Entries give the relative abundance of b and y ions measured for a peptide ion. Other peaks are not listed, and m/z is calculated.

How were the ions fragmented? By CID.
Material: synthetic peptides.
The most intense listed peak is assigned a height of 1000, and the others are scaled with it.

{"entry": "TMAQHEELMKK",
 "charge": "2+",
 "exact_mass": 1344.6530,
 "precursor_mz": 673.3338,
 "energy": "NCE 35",
 "m_z": [233.095,275.208,285.129,304.133,389.212,406.248,414.171,432.191,457.742,470.713,519.332,521.771,536.234,557.290,569.250,600.281,622.810,648.375,698.293,777.417,827.335,914.476,940.419,1042.535,1071.460,1113.572,1199.555],
 "relInt": [86,93,1,48,6,78,21,26,99,11,169,41,3,1000,108,49,222,193,153,243,219,532,323,129,630,284,302],
 "ann": ["b2","y2","b5^2","b3","y6^2","y3","b7^2","b4","y7^2","b8^2","y4","y8^2","b9^2","y9^2","b5","b10^2","y10^2","y5","b6","y6","b7","y7","b8","y8","b9","y9","b10"]}

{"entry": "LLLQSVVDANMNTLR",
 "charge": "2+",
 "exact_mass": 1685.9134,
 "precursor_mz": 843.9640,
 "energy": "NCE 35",
 "m_z": [288.203,340.259,389.251,410.211,467.724,468.318,503.294,517.258,555.350,566.793,610.309,634.334,654.419,674.338,730.880,748.377,753.487,787.422,819.414,868.514,934.441,939.551,1033.510,1053.594,1132.578,1184.634,1219.610,1298.677,1347.669,1399.725,1460.753,1512.809,1573.837],
 "relInt": [16,19,44,12,4,46,121,3,29,5,9,96,164,73,99,232,94,15,197,51,570,51,1000,35,174,78,287,25,57,20,18,29,1],
 "ann": ["y2","b3","y3","y7^2","y8^2","b4","y4","y9^2","b5","y10^2","y11^2","y5","b6","y12^2","y13^2","y6","b7","y14^2","y7","b8","y8","b9","y9","b10","y10","b11","y11","b12","y12","b13","y13","b14","y14"]}

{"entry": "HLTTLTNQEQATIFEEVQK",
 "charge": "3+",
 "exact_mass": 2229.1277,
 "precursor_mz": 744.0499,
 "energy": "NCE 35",
 "m_z": [227.126,251.150,252.145,275.171,334.192,352.198,374.240,390.200,391.214,446.742,453.246,455.243,497.266,503.282,519.764,532.785,566.330,583.794,596.814,619.312,632.325,661.335,667.377,669.836,726.378,779.393,781.420,782.386,799.912,832.910,864.434,889.452,892.477,909.479,928.955,939.976,990.500,993.525,1038.521,1042.518,1064.562,1166.580,1192.621,1237.617,1321.663,1338.665,1449.722,1451.749,1598.817,1727.860],
 "relInt": [2,13,3,21,4,9,52,3,6,24,10,29,26,147,66,17,80,38,39,280,177,389,58,274,359,1000,116,61,181,9,177,5,160,45,162,2,12,186,56,389,80,26,35,30,18,16,1,21,3,1],
 "ann": ["b4^2","b2","y4^2","y2","b6^2","b3","y3","y6^2","b7^2","y7^2","b4","b8^2","y8^2","y4","b9^2","y9^2","b5","b10^2","y10^2","b11^2","y5","y11^2","b6","b12^2","b13^2","y6","b7","y13^2","b14^2","y14^2","b15^2","y15^2","y7","b8","b16^2","y16^2","y17^2","y8","b9","b18^2","y9","b10","y10","b11","y11","b12","y12","b13","b14","b15"]}

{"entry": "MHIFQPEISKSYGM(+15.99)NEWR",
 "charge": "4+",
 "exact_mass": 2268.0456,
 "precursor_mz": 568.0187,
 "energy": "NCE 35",
 "m_z": [175.119,181.103,265.133,269.107,302.646,329.163,361.198,376.163,377.689,382.191,396.182,425.193,433.557,442.210,462.887,486.206,490.241,498.752,505.901,506.919,529.259,538.252,542.268,555.930,580.939,593.769,604.284,606.316,629.961,637.285,649.832,657.318,667.656,693.827,713.342,731.363,751.319,754.370,758.348,759.874,806.875,808.341,833.392,870.904,883.413,890.413,944.438,954.935,971.404,996.497,1047.974,1058.436,1069.510,1083.529,1186.531,1273.563],
 "relInt": [5,3,3,25,17,138,65,14,40,42,6,11,31,164,59,11,48,133,10,13,52,1000,35,133,7,34,56,12,19,365,11,396,12,638,12,23,31,12,73,56,405,127,19,3,34,7,1,4,5,2,1,3,1,2,1,1],
 "ann": ["y1","y2^2","b4^2","b2","y4^2","b5^2","y2","y5^2","b6^2","b3","y9^3","y10^3","b11^3","b7^2","y11^3","y7^2","y3","b8^2","y12^3","b13^3","b4","y13^3","b9^2","b14^3","y14^3","y9^2","y4","b10^2","y15^3","y10^2","b11^2","b5","y16^3","y11^2","y17^3","b12^2","y5","b6","y12^2","b13^2","y13^2","y6","b14^2","y14^2","b7","b15^2","y15^2","b16^2","y7","b8","b17^2","y8","y17^2","b9","y9","y10"]}

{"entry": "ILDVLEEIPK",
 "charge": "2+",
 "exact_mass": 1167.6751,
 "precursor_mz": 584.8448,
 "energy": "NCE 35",
 "m_z": [227.175,244.166,308.171,342.202,357.250,364.713,414.247,441.271,471.761,486.292,528.303,554.355,615.335,683.397,728.419,812.440,827.487,925.524,942.514,1022.577,1055.598],
 "relInt": [190,215,1,185,87,1,28,182,3,96,25,166,343,64,484,137,177,334,1000,19,57],
 "ann": ["b2","y2","y5^2","b3","y3","y6^2","y7^2","b4","y8^2","y4","y9^2","b5","y5","b6","y6","b7","y7","b8","y8","b9","y9"]}

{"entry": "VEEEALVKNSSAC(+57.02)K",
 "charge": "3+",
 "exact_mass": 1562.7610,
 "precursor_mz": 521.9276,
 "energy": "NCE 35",
 "m_z": [147.113,229.118,233.110,307.143,333.647,358.161,378.181,397.695,447.229,449.748,465.213,487.203,503.771,506.769,539.290,550.285,552.245,558.241,603.811,629.320,666.288,668.332,671.325,709.335,732.854,770.393,794.383,893.451,898.488,1006.535,1077.572,1099.563,1186.595,1257.632],
 "relInt": [1,117,3,2,5,10,9,31,21,18,20,12,39,5,44,5,14,7,69,2,55,1000,18,5,285,27,5,3,3,1,1,1,1,1],
 "ann": ["y1","b2","y4^2","y2","y6^2","b3","y3","y7^2","y8^2","b8^2","y4","b4","y9^2","b9^2","y10^2","b10^2","y5","b5","y11^2","b12^2","y6","y12^2","b6","b13^2","y13^2","b7","y7","y8","b8","y9","y10","b10","b11","b12"]}

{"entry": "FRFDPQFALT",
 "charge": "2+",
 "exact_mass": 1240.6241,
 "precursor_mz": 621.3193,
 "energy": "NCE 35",
 "m_z": [233.150,304.177,304.187,332.166,396.195,451.245,451.255,469.730,505.248,547.785,561.790,566.272,579.314,663.325,676.366,791.383,791.393,938.452,938.462,1009.489,1094.563,1122.573],
 "relInt": [24,10,10,4,1,12,12,13,227,36,1000,35,1,1,22,27,27,41,41,102,1,13],
 "ann": ["y2","b2","y3","b5^2","b6^2","b3","y4","b7^2","b8^2","y9^2","b9^2","b4","y5","b5","y6","b6","y7","b7","y8","b8","y9","b9"]}

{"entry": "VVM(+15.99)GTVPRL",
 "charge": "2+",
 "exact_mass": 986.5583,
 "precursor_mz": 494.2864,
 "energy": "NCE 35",
 "m_z": [199.144,288.203,293.190,321.700,346.180,385.256,395.218,403.201,428.739,444.752,484.324,504.249,585.372,603.317,642.393,700.370,789.429,856.471,888.497],
 "relInt": [160,37,8,5,371,591,1000,61,428,321,339,70,333,169,803,19,502,81,135],
 "ann": ["b2","y2","y5^2","y6^2","b3","y3","y7^2","b4","b8^2","y8^2","y4","b5","y5","b6","y6","b7","y7","b8","y8"]}

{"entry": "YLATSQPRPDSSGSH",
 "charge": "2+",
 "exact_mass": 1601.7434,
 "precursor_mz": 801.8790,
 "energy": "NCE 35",
 "m_z": [243.109,277.155,300.130,348.192,387.162,421.691,449.239,459.246,470.218,474.194,534.247,536.271,565.285,577.763,589.221,608.801,628.287,663.805,664.330,686.274,720.347,724.344,761.383,842.375,917.484,939.428,1014.537,1067.486,1129.564,1154.518,1216.596,1255.566,1303.628,1326.603,1360.649,1439.687,1447.681],
 "relInt": [16,92,33,48,34,13,47,11,8,293,25,20,1,51,6,1,379,708,708,159,95,15,20,45,190,1000,11,110,447,245,45,122,53,167,58,3,297],
 "ann": ["y2","b2","y3","b3","y4","y8^2","b4","b8^2","y9^2","y5","y10^2","b5","b10^2","y11^2","y6","b11^2","y12^2","y13^2","b6","y7","y14^2","b14^2","b7","y8","b8","y9","b9","y10","b10","y11","b11","y12","b12","y13","b13","y14","b14"]}

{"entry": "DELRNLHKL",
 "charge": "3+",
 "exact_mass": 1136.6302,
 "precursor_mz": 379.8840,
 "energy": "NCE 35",
 "m_z": [130.602,132.102,199.132,245.077,257.635,260.197,312.695,371.198,390.746,397.256,447.288,503.775,510.340,511.809,624.383,628.305,741.389,780.484,878.448,893.568],
 "relInt": [5,9,44,118,13,51,13,3,146,137,1000,254,11,43,13,41,9,1,6,1],
 "ann": ["y2^2","y1","y3^2","b2","b4^2","y2","y5^2","b6^2","y6^2","y3","y7^2","b8^2","y4","y8^2","y5","b5","b6","y6","b7","y7"]}

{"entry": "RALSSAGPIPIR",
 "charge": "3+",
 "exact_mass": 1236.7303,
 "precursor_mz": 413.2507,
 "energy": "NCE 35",
 "m_z": [171.118,175.119,193.132,228.146,249.674,258.150,288.203,293.669,298.200,322.180,326.711,341.230,362.229,370.706,385.256,405.745,427.248,428.262,449.261,498.340,505.803,515.294,532.317,586.331,595.393,643.352,652.414,723.451,740.405,853.489,897.515,950.542],
 "relInt": [2,11,41,11,7,4,44,109,1000,425,599,31,70,191,590,12,422,31,9,61,8,75,18,318,378,469,107,5,1,18,1,1],
 "ann": ["b3^2","y1","y3^2","b2","y4^2","b5^2","y2","b6^2","y5^2","b7^2","y6^2","b3","y7^2","b8^2","y3","y8^2","b9^2","b4","y9^2","y4","y10^2","b5","b11^2","b6","y5","b7","y6","y7","b8","b9","y9","b10"]}

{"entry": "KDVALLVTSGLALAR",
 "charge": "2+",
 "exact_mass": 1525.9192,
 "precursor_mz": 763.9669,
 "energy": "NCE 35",
 "m_z": [244.129,246.156,343.198,344.211,359.240,370.239,414.235,430.277,444.269,464.279,527.319,543.361,549.332,557.353,584.850,592.872,600.383,640.403,641.392,642.406,676.911,687.415,699.919,739.471,788.462,840.519,887.531,927.551,984.572,1000.615,1097.656,1113.699,1168.694,1184.736,1281.778,1283.805,1352.815,1398.832],
 "relInt": [84,32,50,25,78,42,104,88,36,39,350,101,63,39,63,22,432,511,152,108,112,353,250,498,820,205,1000,311,83,743,150,257,115,155,99,205,60,177],
 "ann": ["b2","y2","b3","y7^2","y3","b7^2","b4","y4","y9^2","b9^2","b5","y5","b11^2","y11^2","b12^2","y12^2","y6","b6","b13^2","y13^2","b14^2","y7","y14^2","b7","y8","b8","y9","b9","b10","y10","b11","y11","b12","y12","b13","y13","b14","y14"]}